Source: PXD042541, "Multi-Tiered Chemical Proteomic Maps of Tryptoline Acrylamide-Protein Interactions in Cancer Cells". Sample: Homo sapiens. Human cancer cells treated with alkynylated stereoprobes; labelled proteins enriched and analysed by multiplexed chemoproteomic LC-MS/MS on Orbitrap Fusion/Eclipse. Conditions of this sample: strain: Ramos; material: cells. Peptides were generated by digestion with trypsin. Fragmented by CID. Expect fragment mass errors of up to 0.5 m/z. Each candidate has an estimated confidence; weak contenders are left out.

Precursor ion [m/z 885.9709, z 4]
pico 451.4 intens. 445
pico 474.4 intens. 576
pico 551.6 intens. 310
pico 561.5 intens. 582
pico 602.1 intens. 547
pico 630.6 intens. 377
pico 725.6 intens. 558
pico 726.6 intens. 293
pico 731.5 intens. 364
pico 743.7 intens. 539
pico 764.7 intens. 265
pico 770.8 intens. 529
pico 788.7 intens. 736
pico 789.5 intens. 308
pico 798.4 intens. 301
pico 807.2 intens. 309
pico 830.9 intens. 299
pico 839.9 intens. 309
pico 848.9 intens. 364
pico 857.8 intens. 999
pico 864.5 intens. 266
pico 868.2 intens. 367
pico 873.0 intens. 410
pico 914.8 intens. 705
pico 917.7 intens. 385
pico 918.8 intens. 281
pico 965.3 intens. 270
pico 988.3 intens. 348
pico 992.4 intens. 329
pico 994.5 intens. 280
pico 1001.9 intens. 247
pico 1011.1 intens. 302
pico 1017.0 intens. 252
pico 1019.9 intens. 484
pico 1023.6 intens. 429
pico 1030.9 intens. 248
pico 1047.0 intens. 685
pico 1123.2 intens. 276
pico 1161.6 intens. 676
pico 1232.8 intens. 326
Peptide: [+304.2071]-VLIISTSTTNDYTPQVSAITDVEGGLSDALR
How sure: probable
Mods: a TMTpro tag on the N-terminus | Calculated mass: 3539.8531 Da | Bond coverage: 13 of 30 | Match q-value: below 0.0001 | From protein: Biorientation of chromosomes in cell division protein 1-like 1 (BOD1L1, Q8NFC6) | Order not shown by the fragments: V1-I3, T6-D11, P14-V16, S17-I19, T20-V22, G25-L26, D28-R31
Annotated peaks:
474.4  y4
561.5  y5
630.6  b3
731.5  y7
743.7  b4
788.7  y8
789.5  y8+i
830.9  b5
914.8  y18^2
917.7  y9
918.8  y9+i
965.3  y19^2
1019.9  b16^2
1047.0  y20^2
1232.8  y12